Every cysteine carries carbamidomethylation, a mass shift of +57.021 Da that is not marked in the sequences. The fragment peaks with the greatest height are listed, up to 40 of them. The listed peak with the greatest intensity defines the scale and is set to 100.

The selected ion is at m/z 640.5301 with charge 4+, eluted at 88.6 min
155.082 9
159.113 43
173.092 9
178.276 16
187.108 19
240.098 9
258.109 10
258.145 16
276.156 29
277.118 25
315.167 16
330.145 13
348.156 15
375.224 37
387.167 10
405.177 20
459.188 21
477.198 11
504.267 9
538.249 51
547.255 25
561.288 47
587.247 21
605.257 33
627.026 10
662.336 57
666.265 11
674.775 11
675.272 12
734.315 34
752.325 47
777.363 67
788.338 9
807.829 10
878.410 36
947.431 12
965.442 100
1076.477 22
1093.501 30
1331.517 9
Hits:
1) EAFEQFLEDFSVQSTDTGEVEK with an aluminium ion in place of three protons (+23.958 Da); the site is not settled, 0.90
Precursor neutral mass: 2558.091 Da
Peak labels: 276.156 y2+; 375.224 y3+; 504.267 y4+; 561.288 y5+; 662.336 y6+; 777.363 y7+; 878.410 y8+; 965.442 y9+; 1093.501 y10+; 547.255 y10++; 348.156 b3+; 477.198 b4+; 605.257 b5+; 752.325 b6+; 258.145 y2-H2O+; 947.431 y9-H2O+; 1076.477 y10-NH3+; 538.249 y10-H2O++; 330.145 b3-H2O+; 459.188 b4-H2O+; 587.247 b5-H2O+; 734.315 b6-H2O+; 173.092 a2+; 159.113 int(SV-CO); 187.108 int(SV); 240.098 int(EQ-H2O); 258.109 int(EQ); 277.118 int(FE); 315.167 int(SVQ); 387.167 int(FEQ-H2O); 405.177 int(FEQ)

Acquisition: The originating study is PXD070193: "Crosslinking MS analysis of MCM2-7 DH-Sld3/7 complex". organism=Saccharomyces cerevisiae. Sample details: run type: fraction series; material: purified MCM2-7 double hexamer-Sld3/Sld7 protein complex; treatment: BS3 crosslinking; dose: 5 mM BS3; extract: tryptic peptides, size exclusion enriched crosslinked peptides; fraction: SEC fraction 8. Digestion was done with trypsin. Instrument of acquisition: Orbitrap Fusion Lumos.